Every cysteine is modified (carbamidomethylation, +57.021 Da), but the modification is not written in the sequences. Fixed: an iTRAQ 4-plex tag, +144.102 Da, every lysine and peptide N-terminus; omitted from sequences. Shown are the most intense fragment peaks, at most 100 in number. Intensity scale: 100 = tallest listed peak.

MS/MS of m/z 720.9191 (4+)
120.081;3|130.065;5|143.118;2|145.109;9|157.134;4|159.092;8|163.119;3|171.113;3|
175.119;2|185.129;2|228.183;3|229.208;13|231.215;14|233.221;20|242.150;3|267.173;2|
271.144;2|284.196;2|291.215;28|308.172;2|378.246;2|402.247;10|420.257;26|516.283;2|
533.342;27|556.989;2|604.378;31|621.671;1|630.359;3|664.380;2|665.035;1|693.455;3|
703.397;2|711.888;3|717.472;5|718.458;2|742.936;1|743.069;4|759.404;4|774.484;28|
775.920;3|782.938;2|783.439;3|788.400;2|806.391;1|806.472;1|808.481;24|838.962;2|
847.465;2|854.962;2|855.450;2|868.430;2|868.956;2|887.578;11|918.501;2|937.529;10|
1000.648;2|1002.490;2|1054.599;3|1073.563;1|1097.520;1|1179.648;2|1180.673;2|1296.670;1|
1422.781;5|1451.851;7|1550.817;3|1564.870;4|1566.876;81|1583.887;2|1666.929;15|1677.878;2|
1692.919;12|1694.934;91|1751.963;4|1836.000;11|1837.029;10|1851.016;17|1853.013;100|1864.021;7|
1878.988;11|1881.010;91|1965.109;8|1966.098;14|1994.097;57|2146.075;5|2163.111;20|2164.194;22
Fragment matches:
291.215: y1 +K
420.257: y2 +E
533.342: y3 +L
267.173: y3++
604.378: y4 +A
774.484: y6 +GL
1000.648: y8 +LL
308.172: b1 +Y
693.455: b3 +LK
808.481: b4 +D
937.529: b5 +E
1179.648: b7 +LE
1451.851: b8 +K
1566.876: b9 +D
1694.934: b10 +Q
1881.010: b11 +W
1994.097: b12 +L
2164.194: b14 +LG
783.439: b16+++ +LA
402.247: y2-H2O
838.962: b10-H2O++
1666.929: a10
1853.013: a11
1966.098: a12
143.118: int. LG-CO
157.134: int. LA-CO
171.113: int. LG
185.129: int. LA
242.150: int. GLA
284.196: int. LLG
630.359: int. LKDE
159.092: imm(W)
145.109: whole tag
Rank 1: YLKDELEKDQWLLGLALEK
Reliability: near certain, 99%
Chemical formula: C123[13C]12H218N28[15N]4O36 | Bonds covered: 16 of 18 | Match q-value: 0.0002 | Order not fixed by the main ion series: L2-K3, L6-E7

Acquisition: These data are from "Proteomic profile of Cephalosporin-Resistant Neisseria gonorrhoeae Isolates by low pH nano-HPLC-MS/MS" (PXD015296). The sample comes from Neisseria gonorrhoeae. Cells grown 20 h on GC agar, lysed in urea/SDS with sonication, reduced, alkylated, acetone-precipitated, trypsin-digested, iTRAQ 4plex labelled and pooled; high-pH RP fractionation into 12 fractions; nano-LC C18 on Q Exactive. The sample: material: cells; medium: GC agar; time: 20 h growth; extract: whole-cell lysate, tryptic peptides; itraq channels: reference strain ATCC 49226 (114) and three cephalosporin-resistant clinical isolates (115, 116, 117). Digestion: trypsin. The mass spectrometer used for acquisition was Q Exactive.